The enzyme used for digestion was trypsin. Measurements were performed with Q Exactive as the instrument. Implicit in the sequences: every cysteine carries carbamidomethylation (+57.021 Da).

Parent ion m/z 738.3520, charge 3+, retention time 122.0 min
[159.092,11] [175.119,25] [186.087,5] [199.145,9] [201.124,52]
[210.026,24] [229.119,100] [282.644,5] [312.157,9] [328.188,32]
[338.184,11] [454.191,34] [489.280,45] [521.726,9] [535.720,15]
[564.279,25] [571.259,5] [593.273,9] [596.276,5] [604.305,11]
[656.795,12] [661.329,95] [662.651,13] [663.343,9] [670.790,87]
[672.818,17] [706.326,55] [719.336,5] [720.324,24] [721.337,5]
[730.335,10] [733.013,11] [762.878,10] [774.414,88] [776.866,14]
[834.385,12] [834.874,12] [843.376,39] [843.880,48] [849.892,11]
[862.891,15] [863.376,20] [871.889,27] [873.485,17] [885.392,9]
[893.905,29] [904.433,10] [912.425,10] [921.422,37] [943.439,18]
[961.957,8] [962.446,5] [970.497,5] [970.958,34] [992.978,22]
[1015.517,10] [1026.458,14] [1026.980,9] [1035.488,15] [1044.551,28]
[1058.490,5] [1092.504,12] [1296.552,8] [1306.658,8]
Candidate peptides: {"VEVVTPEDYVGNVIGDLNSR, carrying a calcium ion in place of two protons (+37.947 Da) at an undetermined site": "90%"}
Observed mass: 2212.034 Da
Fragment annotation: 175.119: y1, 489.280: y4, 604.305: y5, 661.329: y6, 774.414: y7, 873.485: y8, 1044.551: y10, 730.335: y13++, 843.376: y15++, 893.905: y16++, 943.439: y17++, 992.978: y18++, 229.119: b2, 328.188: b3, 970.497: y9-NH3, 834.385: y15-H2O++, 834.874: y15-NH3++, 885.392: y16-NH3++, 201.124: a2, 199.145: internal VV, 843.880: y15++ 13C